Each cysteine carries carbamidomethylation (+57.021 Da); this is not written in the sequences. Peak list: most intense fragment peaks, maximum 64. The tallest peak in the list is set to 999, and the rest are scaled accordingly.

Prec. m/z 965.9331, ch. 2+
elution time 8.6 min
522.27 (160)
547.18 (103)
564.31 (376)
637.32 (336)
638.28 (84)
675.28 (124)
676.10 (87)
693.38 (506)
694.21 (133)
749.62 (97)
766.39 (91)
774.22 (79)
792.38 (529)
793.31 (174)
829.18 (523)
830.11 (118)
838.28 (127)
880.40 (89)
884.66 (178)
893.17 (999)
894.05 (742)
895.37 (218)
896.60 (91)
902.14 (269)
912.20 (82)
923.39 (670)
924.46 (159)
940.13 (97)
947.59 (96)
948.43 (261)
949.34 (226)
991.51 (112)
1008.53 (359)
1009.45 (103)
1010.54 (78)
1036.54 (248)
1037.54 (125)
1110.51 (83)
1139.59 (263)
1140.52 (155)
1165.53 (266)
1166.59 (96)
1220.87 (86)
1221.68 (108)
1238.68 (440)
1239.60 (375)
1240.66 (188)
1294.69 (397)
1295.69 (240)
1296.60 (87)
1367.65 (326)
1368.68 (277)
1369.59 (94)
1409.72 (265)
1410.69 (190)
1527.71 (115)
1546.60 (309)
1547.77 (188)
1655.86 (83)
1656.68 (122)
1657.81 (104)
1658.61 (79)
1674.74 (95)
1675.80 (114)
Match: KQQHDEELMVECQEK, 99%
Elemental formula: C78H127N23O30S2 | Monoisotopic mass: 1929.8561 Da | Bonds covered: 13 of 14 | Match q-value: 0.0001 | Protein match: DUF4460 domain-containing protein (Tb09.160.1280, Q38FQ8) | Organism: Trypanosoma brucei
Matched peaks: b(4) 522.27, y(4)-17 547.18, y(4) 564.31, b(5) 637.32, b(5) 13C 638.28, y(5) 693.38, y(5) 13C 694.21, b(6) 766.39, y(6) 792.38, y(6) 13C 793.31, b(14)(2+) or y(14)-18(2+) 893.17, b(7) 895.37, y(14)(2+) 902.14, y(7) 923.39, y(7) 13C 924.46, b(8)-17 991.51, b(8) 1008.53, b(8) 13C 1009.45, y(8) 1036.54, y(8) 13C 1037.54, b(9) 1139.59, b(9) 13C 1140.52, y(9) 1165.53, y(9) 13C 1166.59, b(10)-17 1221.68, b(10) 1238.68, b(10) 13C 1239.60, y(10) 1294.69, y(10) 13C 1295.69, b(11) 1367.65, b(11) 13C 1368.68, y(11) 1409.72, y(11) 13C 1410.69, b(12) 1527.71, y(12) 1546.60, y(12) 13C 1547.77, b(13) 1655.86, y(13) 1674.74, y(13) 13C 1675.80

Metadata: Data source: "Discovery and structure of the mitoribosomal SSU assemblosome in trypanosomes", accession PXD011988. organism=Trypanosoma brucei brucei TREU927. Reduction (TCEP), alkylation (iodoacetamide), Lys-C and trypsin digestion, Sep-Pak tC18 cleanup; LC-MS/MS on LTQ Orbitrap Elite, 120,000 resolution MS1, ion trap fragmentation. The sample: strain: TREU927; material: affinity-purified mitoribosomal small subunit assembly intermediate. The digesting enzyme was trypsin. Analysis was carried out on LTQ Orbitrap Elite. Fragment tolerance: 0.5 m/z.